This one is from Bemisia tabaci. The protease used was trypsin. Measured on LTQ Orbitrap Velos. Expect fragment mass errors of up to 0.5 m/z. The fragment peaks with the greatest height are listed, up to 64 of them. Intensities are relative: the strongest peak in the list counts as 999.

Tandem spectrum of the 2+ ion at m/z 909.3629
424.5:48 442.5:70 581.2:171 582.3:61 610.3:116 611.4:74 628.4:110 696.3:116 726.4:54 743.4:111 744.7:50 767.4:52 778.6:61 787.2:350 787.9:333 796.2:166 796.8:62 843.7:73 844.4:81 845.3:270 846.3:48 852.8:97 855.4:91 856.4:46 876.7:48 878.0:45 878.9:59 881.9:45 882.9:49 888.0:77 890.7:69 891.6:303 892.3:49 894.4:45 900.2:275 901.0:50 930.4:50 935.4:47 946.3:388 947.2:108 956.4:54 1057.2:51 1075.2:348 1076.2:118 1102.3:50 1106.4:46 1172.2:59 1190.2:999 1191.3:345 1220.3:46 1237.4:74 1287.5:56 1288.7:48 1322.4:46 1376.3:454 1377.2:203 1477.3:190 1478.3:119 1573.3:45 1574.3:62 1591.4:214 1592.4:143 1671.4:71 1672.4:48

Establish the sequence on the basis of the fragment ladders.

Precursor at m/z 909.3629 and 2+, hence neutral mass 1816.711 Da.

For the y series, read from the C-terminus and start from water plus a proton (19.018):
y? 581.2: +562.2 = a stretch of undetermined residues
y? 696.3: +115.1 = D
y? 845.3: +149.0 = C(+45.99)
y? 946.3: +101.0 = T
y? 1075.2: +128.9 = E
y? 1190.2: +115.0 = D
y? 1376.3: +186.1 = W
y? 1477.3: +101.0 = T
y? 1591.4: +114.1 = N
The whole peptide (MH+) lies 226.3 above the last y ion, matching possibly E + P, or L/I + L/I (order not shown)

Series: b; read from: N-terminus; start: a proton (1.007):
b? 628.4: +627.4 = a stretch of undetermined residues
b? 743.4: +115.0 = D
b? 1237.4: +494.0 = a stretch of undetermined residues
b? 1671.4: +434.0 = a stretch of undetermined residues
Last b -> MH+ - H2O (whole peptide): 128.3 = K/Q

Partial sequence: <gap 226.3>NTWDETC[Methylthio]D<gap 434.0>(K/Q).

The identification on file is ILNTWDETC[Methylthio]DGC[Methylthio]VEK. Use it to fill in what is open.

226.3 = IL (calculated 226.168)
434.0 = GC[Methylthio]VE (calculated 434.129)
Its calculated mass is 1816.714 Da, and the precursor gives 1816.711.

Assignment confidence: secure
Peak annotations:
| m/z | ion |
|---|---|
| 1190.2 | y10 |
| 1376.3 | y11 |
| 946.3 | y8 |
| 787.2 | y13-H2O^2 |
| 1075.2 | y9 |
| 1191.3 | y10 iso1 |
| 900.2 | prec-H2O^2 |
| 845.3 | y7 |
| 1591.4 | y13 |
| 1377.2 | y11 iso1 |
| 1477.3 | y12 |
| 581.2 | y5 |
| 796.2 | y13^2 |
| 1592.4 | y13 iso1 |
| 1478.3 | y12 iso1 |
| 1076.2 | y9 iso1 |
| 696.3 | y6 |
| 610.3 | b5-H2O |
| 743.4 | b6 |
| 628.4 | b5 |
| 947.2 | y8 iso1 |
| 852.8 | y14^2 |
| 855.4 | b7-NH3 |
| 1237.4 | b10 |
| 1671.4 | b14 |
| 1574.3 | y13-NH3 |
| 582.3 | y5 iso1 |
| 1172.2 | y10-H2O |
| 956.4 | b8-NH3 |
| 726.4 | b6-NH3 |
| 1057.2 | y9-H2O |
| 1672.4 | b14 iso1 |
| 846.3 | y7 iso1 |
| 856.4 | b7-NH3 iso1 |
| 1220.3 | b10-NH3 |